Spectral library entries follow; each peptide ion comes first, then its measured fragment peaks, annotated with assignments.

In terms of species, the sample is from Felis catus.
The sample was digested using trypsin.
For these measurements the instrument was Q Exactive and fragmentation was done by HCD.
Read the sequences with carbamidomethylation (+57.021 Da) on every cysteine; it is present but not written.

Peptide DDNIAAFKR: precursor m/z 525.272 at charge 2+
{102.055, 70},{110.072, 222},{115.087, 23},{120.081, 111} (Imm-F),{129.066, 62},
{129.102, 344},{130.086, 140},{133.043, 58},{136.076, 118},{147.113, 142},
{155.118, 19},{157.133, 45} (internal-IA-CO),{158.092, 19} (y1-NH3),{159.091, 18},{166.061, 104},
{169.134, 22},{173.093, 20},{173.128, 19},{175.119, 362} (y1),{185.056, 114},
{185.129, 19} (internal-IA),{185.165, 44},{197.128, 20},{200.139, 153} (internal-NI-CO),{203.066, 113} (a2),
{218.150, 79},{223.155, 62},{228.135, 45} (internal-NI),{230.077, 66} (internal-DN),{231.061, 279} (b2),
{234.123, 91},{251.150, 181},{286.187, 18} (y2-NH3),{288.203, 48},{296.682, 22} (y5²⁺),
{303.215, 53} (y2),{317.109, 44} (a3),{327.093, 60} (b3-H2O),{331.234, 20},{345.104, 458} (b3),
{379.824, 68},{394.716, 21},{395.157, 19},{402.653, 18},{410.245, 55} (y7²⁺),
{413.166, 61},{416.263, 52},{424.693, 19},{425.692, 22},{430.193, 68} (a4),
{450.283, 133} (y3),{452.229, 19},{458.193, 102} (b4),{467.762, 21} (y8²⁺),{468.211, 23},
{468.706, 42},{476.703, 19},{477.217, 44},{486.230, 89},{487.243, 24},
{487.745, 71},{489.214, 22},{489.718, 22},{494.718, 24},{496.238, 20},
{498.231, 42},{498.724, 47},{499.217, 23},{506.725, 20},{507.235, 49},
{507.728, 67},{512.689, 119},{515.742, 44},{516.243, 137},{516.739, 60},
{521.319, 339} (y4),{527.292, 23},{555.233, 20},{567.764, 42},{569.232, 216},
{573.227, 18},{575.331, 56} (y5-NH3),{592.357, 1000} (y5),{602.340, 53},{611.783, 96},
{623.283, 19},{625.774, 114},{632.292, 25},{644.266, 20},{668.317, 21},
{705.439, 179} (y6),{757.348, 18},{802.454, 60} (y7-NH3),{804.295, 23},{819.484, 85} (y7),
{887.312, 52},{915.326, 39},{919.418, 36},{945.471, 22},{1000.392, 23}
Confidence in the match: 99%

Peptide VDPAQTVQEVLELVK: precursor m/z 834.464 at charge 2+
{101.071, 132} (Imm-Q),{112.559, 72},{113.074, 77},{120.081, 367},{121.878, 92},
{129.102, 147} (y1-H2O),{130.065, 116},{130.086, 147} (y1-NH3),{136.075, 117},{141.102, 383},
{144.048, 221},{145.032, 159},{147.113, 216} (y1),{160.043, 349},{169.097, 679},
{175.119, 113},{177.398, 80},{178.053, 166},{187.107, 113} (a2),{192.015, 616},
{194.010, 101},{208.976, 106},{210.025, 589},{215.103, 137} (b2),{220.064, 211},
{226.984, 151},{246.181, 124} (y2),{252.036, 452},{257.786, 100},{284.124, 195} (internal-DPA),
{297.155, 1000} (internal-PAQ),{312.154, 143} (b3),{344.774, 94},{355.196, 101},{359.265, 327} (y3),
{370.026, 168},{371.858, 98},{372.024, 133},{380.187, 103},{398.204, 192} (internal-PAQT),
{479.269, 149},{488.306, 162} (y4),{568.608, 102},{601.391, 116} (y5),{625.342, 110},
{634.367, 123} (y11-H2O²⁺),{634.865, 176} (y11-NH3²⁺),{709.901, 99},{713.393, 154},{718.412, 214} (y13-H2O²⁺),
{718.908, 373} (y13-NH3²⁺),{719.395, 141},{727.411, 456} (y13²⁺),{829.494, 208} (y7),{853.703, 104},
{957.567, 669} (y8),{958.543, 191},{1056.622, 509} (y9),{1157.673, 768} (y10),{1260.010, 105},
{1285.734, 337} (y11),{1356.782, 134} (y12),{1525.574, 114},{1670.845, 133}
Confidence in the match: 99%

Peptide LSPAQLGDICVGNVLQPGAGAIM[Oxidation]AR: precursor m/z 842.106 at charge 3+
{101.071, 71} (Imm-Q),{110.072, 73},{115.087, 33},{120.081, 347},{129.103, 44},
{130.065, 109},{131.118, 24},{133.043, 70} (Imm-C(cam)),{136.076, 144},{141.102, 37},
{145.061, 83},{147.113, 32},{155.082, 107},{157.133, 34},{159.091, 29},
{163.071, 24},{169.097, 96},{172.072, 73},{173.129, 193} (a2),{175.119, 111} (y1),
{177.102, 179},{185.092, 29},{185.129, 43},{185.165, 34},{186.124, 40},
{201.123, 166} (b2),{205.097, 34},{210.025, 75},{213.160, 29},{214.118, 30},
{226.119, 115} (internal-PGA),{227.024, 25},{227.101, 25},{242.150, 109} (internal-GAI),{246.156, 27} (y2),
{249.160, 40},{261.124, 31},{271.140, 127} (internal-VGN),{275.080, 24},{277.155, 30},
{297.155, 196} (internal-PAQ),{314.174, 27},{342.217, 29},{354.178, 26} (internal-QPGA),{358.175, 78},
{393.192, 29} (y3),{398.227, 40} (y9-CH4SO²⁺),{410.240, 30} (internal-PAQL),{430.227, 437} (y9²⁺),{430.281, 38},
{431.174, 38} (internal-CVGN),{485.251, 130},{497.272, 66} (b5),{506.275, 33} (y4),{530.240, 38},
{570.336, 27} (y6-CH4SO),{577.313, 23} (y5),{582.285, 73} (internal-PAQLGD),{592.346, 26} (b6-H2O),{610.357, 154} (b6),
{612.803, 245},{634.335, 196} (y6),{641.368, 37} (y7-CH4SO),{643.323, 43},{656.316, 24},
{665.357, 31},{697.309, 28},{698.391, 26} (y8-CH4SO),{705.370, 73} (y7),{712.860, 34},
{762.394, 127} (y8),{771.366, 31},{795.309, 34},{795.448, 724} (y9-CH4SO),{812.409, 24},
{815.367, 35},{859.446, 1000} (y9),{895.486, 75} (b9),{917.407, 25},{923.529, 58},
{923.743, 139},{924.513, 25},{928.461, 39},{972.773, 33},{987.506, 153} (y10),
{988.494, 103},{999.405, 38},{1036.580, 91},{1037.563, 25},{1055.509, 37} (b10),
{1065.543, 23},{1100.579, 96} (y11),{1107.505, 25},{1152.000, 28},{1152.517, 43},
{1154.580, 43} (b11),{1199.555, 33},{1211.602, 27} (b12),{1258.639, 28},{1638.458, 24}
Confidence in the match: 99%